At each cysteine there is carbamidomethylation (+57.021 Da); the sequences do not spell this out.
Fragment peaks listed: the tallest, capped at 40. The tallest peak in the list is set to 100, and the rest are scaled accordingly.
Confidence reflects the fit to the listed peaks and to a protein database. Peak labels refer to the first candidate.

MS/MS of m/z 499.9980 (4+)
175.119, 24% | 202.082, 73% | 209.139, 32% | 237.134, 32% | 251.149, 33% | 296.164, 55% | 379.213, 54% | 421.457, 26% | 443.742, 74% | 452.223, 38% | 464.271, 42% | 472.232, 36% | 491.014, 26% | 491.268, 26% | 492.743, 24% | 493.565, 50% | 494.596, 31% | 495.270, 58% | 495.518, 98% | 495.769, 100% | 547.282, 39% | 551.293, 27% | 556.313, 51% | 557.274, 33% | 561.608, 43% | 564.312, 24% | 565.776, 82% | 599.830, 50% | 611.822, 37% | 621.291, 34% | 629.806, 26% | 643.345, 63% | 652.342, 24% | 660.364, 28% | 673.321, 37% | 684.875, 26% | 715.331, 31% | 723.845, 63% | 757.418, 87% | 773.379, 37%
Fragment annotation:
m/z 175.119: y1+
m/z 202.082: b2+
m/z 209.139: int(HV-CO)
m/z 237.134: int(HV)
m/z 251.149: int(LH)
m/z 296.164: y7+++
m/z 421.457: y14++++
m/z 443.742: y7++
m/z 452.223: b4+
m/z 492.743: y8-NH3++
m/z 551.293: b5+
m/z 561.608: y14+++
m/z 565.776: y9++
m/z 621.291: y10-NH3++
m/z 629.806: y10++
m/z 652.342: b6+
m/z 673.321: y11++
m/z 715.331: y12-NH3++
m/z 723.845: y12++
m/z 773.379: y13++
Possible peptides:
* SNLHVTSQEDAACRRPR 0.99
Formula: C79H133N31O28S | Calculated mass: 1995.9657 Da | Intensity explained: 46% | Bonds covered: 9 of 16 | Protein: Sickle tail protein (Skt, A2AQ25) | Location: 28-44 | Precursor neutral mass: 1995.963 Da

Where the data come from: Organism of origin: Mus musculus. Recorded for this sample: strain: E14TG2a embryonic stem cells; material: nuclear extract; genotype: 3xHA-E2F6 expressing; treatment: anti-HA immunoprecipitation. MS instrument: Q Exactive Plus.